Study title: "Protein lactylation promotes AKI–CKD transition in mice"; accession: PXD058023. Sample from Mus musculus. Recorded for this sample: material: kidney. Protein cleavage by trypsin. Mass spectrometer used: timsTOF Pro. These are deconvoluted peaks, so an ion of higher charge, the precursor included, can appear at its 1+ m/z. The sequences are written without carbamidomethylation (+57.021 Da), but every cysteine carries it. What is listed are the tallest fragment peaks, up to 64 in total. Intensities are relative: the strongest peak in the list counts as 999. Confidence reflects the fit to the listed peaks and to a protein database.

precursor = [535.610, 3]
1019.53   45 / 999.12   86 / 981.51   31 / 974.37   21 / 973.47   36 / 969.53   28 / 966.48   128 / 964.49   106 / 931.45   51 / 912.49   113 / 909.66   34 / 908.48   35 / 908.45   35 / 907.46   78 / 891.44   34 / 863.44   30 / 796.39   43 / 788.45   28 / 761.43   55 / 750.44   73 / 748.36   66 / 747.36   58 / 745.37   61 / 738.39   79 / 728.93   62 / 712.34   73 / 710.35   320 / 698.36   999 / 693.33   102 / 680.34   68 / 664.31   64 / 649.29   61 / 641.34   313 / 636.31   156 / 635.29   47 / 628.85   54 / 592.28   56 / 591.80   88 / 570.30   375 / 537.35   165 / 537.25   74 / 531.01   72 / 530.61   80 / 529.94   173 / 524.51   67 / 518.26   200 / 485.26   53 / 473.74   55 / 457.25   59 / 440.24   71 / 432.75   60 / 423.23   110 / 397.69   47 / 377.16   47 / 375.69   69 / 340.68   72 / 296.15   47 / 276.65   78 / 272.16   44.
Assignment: EHQQLGK(hib)GAFTFR
Match confidence: fairly confident
Molecular formula: C72H109N21O21
Theoretical neutral mass: 1603.8107 Da
Matched intensity: 57%
Neutral mass: 1603.808 Da
Order not fixed by the main ion series: H2-L5, T11-R13
What each peak is: y3+ +TFR = 423.23 | y4+ +F = 570.30 | y5+ +A = 641.34 | y6+ +G = 698.36 | y7+ +K(hib) = 912.49 | y8+ +G = 969.53 | y8++ = 485.26 | y12++ = 738.39 | b5+ = 636.31 | b6+ +G = 693.33 | b7+ +K(hib) = 907.46 | b8+ +G = 964.49 | b9++ +A = 518.26 | b10++ +F = 591.80 | y4-H2O++ = 276.65 | y6-H2O+ = 680.34 | y6-H2O++ = 340.68 | b3-H2O+ = 377.16 | b8-H2O++ = 473.74 | p-NH3+++ = 529.94 | int. GK(hib) = 272.16